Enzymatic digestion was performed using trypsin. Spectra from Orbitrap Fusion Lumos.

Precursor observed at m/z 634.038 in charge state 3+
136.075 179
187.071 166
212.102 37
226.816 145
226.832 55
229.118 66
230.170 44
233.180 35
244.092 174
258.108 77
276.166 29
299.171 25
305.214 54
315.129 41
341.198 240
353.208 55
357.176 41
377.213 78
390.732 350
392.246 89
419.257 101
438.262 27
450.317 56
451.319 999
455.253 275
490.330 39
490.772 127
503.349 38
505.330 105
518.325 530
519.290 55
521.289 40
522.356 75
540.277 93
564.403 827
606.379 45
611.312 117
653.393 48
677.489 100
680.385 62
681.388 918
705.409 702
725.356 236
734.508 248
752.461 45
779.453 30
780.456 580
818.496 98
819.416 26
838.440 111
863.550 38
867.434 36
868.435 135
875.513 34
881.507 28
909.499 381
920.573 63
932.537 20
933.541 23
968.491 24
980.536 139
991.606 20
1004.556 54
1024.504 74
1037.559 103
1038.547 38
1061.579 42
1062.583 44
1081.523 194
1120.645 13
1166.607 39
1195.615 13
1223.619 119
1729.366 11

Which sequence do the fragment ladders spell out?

At charge 3+, a precursor m/z of 634.038 gives a neutral mass of 1899.092 Da.

The y series goes from the C-terminus, and its starting value is water plus a proton (19.018):
y1 451.319: +432.301 = K(+304.21)
y2 564.403: +113.084 = L/I
y3 677.489: +113.086 = L/I
y4 734.508: +57.019 = G
y5 863.550: +129.042 = E
y6 920.573: +57.023 = G
y7 991.606: +71.033 = A
y8 1120.645: +129.039 = E
What remains between the final y ion and the whole peptide (MH+)? 779.45 = a stretch of undetermined residues

The b-ion series, read from the N-terminus, with a start of 1.007 (one proton):
b1 419.257: +418.250 = N with the terminal +304.21
b2 518.325: +99.068 = V
b3 681.388: +163.063 = Y
b4 780.456: +99.068 = V
b5 909.499: +129.043 = E
b6 980.536: +71.037 = A
b7 1037.559: +57.023 = G
b8 1166.607: +129.048 = E
b9 1223.619: +57.012 = G
Subtract the last b ion from the whole peptide (MH+, less water): 658.47 = a stretch of undetermined residues

The peptide matched here is (tmtpro)-NVYVEAGEGLLK(tmtpro); its mass is calculated as 1899.096 Da. The masses do not tell L from I, so that choice is not read from the ladders.

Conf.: 0.99
Fragment assignments:
ion	m/z
y1	451.319
y2	564.403
y3	677.489
y4	734.508
y5	863.550
y6	920.573
y7	991.606
y8	1120.645
b1	419.257
b2	518.325
b3	681.388
b4	780.456
b5	909.499
b6	980.536
b7	1037.559
b8	1166.607
b9	1223.619
a2	490.330
a3	653.393
a4	752.461
a5	881.507
GE internal	187.071
VE internal	229.118
GEG internal	244.092
EAG internal	258.108
AGEG internal	315.129
VEAG internal	357.176
imm(Y)	136.075
tag ion	305.214
Looks chimeric with: (tmtpro)-SLEALGGELNAYTTR/3 at m/z 633.68, with y2 276.166, y3 377.213, b2 505.330, y4 540.277, y5 611.312, b4 705.409, y6 725.356, b5 818.496, y7 838.440, b6 875.513, b7 932.537, y9 1024.504, b8 1061.579, y10 1081.523